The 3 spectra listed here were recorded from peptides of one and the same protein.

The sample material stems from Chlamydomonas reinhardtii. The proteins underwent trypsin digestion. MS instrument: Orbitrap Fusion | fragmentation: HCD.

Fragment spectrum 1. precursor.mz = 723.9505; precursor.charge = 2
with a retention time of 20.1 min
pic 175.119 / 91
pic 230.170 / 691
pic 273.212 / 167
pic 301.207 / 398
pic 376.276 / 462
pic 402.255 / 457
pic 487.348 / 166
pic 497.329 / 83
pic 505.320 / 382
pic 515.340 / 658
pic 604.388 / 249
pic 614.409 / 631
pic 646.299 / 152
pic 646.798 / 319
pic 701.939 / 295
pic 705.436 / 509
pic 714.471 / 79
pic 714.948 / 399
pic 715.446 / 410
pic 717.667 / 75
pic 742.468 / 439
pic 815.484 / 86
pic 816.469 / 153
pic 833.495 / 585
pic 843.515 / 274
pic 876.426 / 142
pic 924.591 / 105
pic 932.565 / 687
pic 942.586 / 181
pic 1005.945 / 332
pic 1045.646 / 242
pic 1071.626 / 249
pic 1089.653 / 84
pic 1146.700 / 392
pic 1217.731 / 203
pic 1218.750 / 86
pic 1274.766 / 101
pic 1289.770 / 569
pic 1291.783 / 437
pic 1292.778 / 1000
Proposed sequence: (+229.16)-ATIVQTVEK(+229.16)
Reliability: almost certain
Interpreted peaks:
| m/z | ion |
|---|---|
| 230.170 | whole tag |
| 273.212 | a(1) |
| 301.207 | b(1) |
| 376.276 | y(1) |
| 402.255 | b(2) |
| 487.348 | a(3) |
| 497.329 | b(3)-H2O |
| 505.320 | y(2) |
| 515.340 | b(3) |
| 604.388 | y(3) |
| 614.409 | b(4) |
| 705.436 | y(4) |
| 714.471 | a(5) |
| 714.948 | precursor-H2O++ |
| 715.446 | precursor-H2O++ M+1 |
| 742.468 | b(5) |
| 815.484 | y(5)-H2O |
| 816.469 | y(5)-NH3 |
| 833.495 | y(5) |
| 843.515 | b(6) |
| 932.565 | y(6) |
| 942.586 | b(7) |
| 1045.646 | y(7) |
| 1071.626 | b(8) |
| 1146.700 | y(8) |

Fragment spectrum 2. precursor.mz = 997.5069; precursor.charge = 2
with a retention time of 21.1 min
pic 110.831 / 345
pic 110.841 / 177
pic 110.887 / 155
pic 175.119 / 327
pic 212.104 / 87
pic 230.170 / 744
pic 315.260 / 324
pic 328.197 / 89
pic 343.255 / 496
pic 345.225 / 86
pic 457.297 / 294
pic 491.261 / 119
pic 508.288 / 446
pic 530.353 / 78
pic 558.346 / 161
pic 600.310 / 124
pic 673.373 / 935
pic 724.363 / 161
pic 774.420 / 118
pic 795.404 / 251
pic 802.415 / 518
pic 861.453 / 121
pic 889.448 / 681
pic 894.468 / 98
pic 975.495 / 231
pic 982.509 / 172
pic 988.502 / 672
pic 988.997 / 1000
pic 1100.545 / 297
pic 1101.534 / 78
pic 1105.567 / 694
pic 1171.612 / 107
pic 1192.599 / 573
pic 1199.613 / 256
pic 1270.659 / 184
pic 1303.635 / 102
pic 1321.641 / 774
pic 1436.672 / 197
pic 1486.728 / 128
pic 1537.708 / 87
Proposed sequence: (+229.16)-LNTDESPNVASEYGIR
Reliability: almost certain
Interpreted peaks:
| m/z | ion |
|---|---|
| 175.119 | y(1) |
| 212.104 | int PN |
| 230.170 | whole tag |
| 315.260 | a(1) |
| 328.197 | y(3)-NH3 |
| 343.255 | b(1) |
| 345.225 | y(3) |
| 457.297 | b(2) |
| 491.261 | y(4)-NH3 |
| 508.288 | y(4) |
| 530.353 | a(3) |
| 558.346 | b(3) |
| 673.373 | b(4) |
| 724.363 | y(6) |
| 774.420 | a(5) |
| 795.404 | y(7) |
| 802.415 | b(5) |
| 861.453 | a(6) |
| 889.448 | b(6) |
| 894.468 | y(8) |
| 988.502 | precursor-H2O++ |
| 988.997 | precursor-NH3++ |
| 1100.545 | b(8) |
| 1105.567 | y(10) |
| 1171.612 | a(9) |
| 1192.599 | y(11) |
| 1199.613 | b(9) |
| 1270.659 | b(10) |
| 1303.635 | y(12)-H2O |
| 1321.641 | y(12) |
| 1436.672 | y(13) |
| 1486.728 | b(12) |
| 1537.708 | y(14) |

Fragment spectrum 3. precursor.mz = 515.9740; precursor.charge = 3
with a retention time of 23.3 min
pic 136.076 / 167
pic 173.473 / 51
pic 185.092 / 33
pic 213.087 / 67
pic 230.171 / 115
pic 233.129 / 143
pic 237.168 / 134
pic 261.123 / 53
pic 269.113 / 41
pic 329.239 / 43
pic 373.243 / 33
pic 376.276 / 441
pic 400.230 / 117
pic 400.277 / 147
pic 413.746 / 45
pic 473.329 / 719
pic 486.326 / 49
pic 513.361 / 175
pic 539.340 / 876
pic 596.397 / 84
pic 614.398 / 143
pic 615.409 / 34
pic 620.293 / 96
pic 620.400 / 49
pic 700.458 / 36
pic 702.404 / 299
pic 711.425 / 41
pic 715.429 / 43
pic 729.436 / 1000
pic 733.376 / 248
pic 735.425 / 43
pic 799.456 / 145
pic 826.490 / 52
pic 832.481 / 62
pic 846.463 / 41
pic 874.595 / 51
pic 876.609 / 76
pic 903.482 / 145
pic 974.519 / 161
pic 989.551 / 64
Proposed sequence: (+229.16)-C(+57.02)ETIIGAVPK(+229.16)
Reliability: almost certain
Interpreted peaks:
| m/z | ion |
|---|---|
| 230.171 | whole tag |
| 237.168 | y(2)++ |
| 376.276 | y(1) |
| 473.329 | y(2) |
| 620.293 | b(3) |
| 700.458 | y(5) |
| 733.376 | b(4) |
| 846.463 | b(5) |
| 903.482 | b(6) |
| 974.519 | b(7) |

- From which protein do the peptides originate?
  Thioredoxin M-type, chloroplastic (TRXM, P23400).

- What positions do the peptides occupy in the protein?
  LNTDESPNVASEYGIR (90-105), CETIIGAVPK (119-128), ATIVQTVEK (129-137).

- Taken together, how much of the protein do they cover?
  Of 140 residues, they cover 35 (25%).